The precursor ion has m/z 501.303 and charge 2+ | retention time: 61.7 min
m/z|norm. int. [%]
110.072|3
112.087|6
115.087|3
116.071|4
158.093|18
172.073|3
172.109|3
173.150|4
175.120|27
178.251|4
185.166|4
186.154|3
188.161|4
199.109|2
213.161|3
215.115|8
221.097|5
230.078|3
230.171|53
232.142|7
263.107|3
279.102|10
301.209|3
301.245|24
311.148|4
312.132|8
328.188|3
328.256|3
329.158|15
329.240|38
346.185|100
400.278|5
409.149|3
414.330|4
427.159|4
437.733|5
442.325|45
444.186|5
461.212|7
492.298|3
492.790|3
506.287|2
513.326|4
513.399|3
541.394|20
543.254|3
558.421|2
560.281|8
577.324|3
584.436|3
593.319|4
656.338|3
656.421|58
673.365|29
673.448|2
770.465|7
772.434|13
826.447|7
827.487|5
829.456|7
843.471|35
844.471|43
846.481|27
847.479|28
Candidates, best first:
  (+229.16)-VLVDNGR	0.99
Calculated monoisotopic mass: 1000.5868 Da; Intensity explained: 66%; Backbone bonds with an ion: 6 of 6; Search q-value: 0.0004; Organism: Desulfitobacterium hafniense; Residues whose order the peaks leave open: none
Peak annotations:
  112.087 immonium R-NH3
  158.093 y1-NH3
  172.073 internal NG
  175.120 y1
  185.166 internal LV-CO
  213.161 internal LV
  215.115 y2-NH3
  230.078 internal DN
  230.171 tag ion
  232.142 y2
  301.245 a1
  328.188 internal LVD
  329.158 y3-NH3
  329.240 b1
  346.185 y3
  414.330 a2
  442.325 b2
  444.186 y4-NH3
  461.212 y4
  492.298 precursor-H2O++
  492.790 precursor-NH3++
  513.399 a3
  541.394 b3
  543.254 y5-NH3
  560.281 y5
  656.338 y6-NH3
  656.421 b4
  673.365 y6
  770.465 b5
  827.487 b6

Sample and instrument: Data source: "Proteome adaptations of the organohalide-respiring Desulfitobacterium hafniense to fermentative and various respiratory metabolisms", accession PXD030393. Sampled organism(s): Desulfitobacterium hafniense DCB-2. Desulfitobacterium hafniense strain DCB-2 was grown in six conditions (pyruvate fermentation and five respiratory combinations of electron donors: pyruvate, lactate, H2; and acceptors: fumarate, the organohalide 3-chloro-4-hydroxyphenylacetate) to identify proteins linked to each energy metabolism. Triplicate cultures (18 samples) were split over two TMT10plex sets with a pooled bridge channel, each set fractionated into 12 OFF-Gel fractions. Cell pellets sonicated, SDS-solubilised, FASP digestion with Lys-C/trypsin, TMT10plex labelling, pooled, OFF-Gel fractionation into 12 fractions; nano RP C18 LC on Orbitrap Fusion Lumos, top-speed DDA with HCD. Conditions of this sample: strain: DCB-2; material: cells; extract: OFF-Gel peptide fraction; fraction: 04. The protein sample was treated with trypsin for digestion. Mass spectrometer: Orbitrap Fusion Lumos. Fragmentation method: HCD.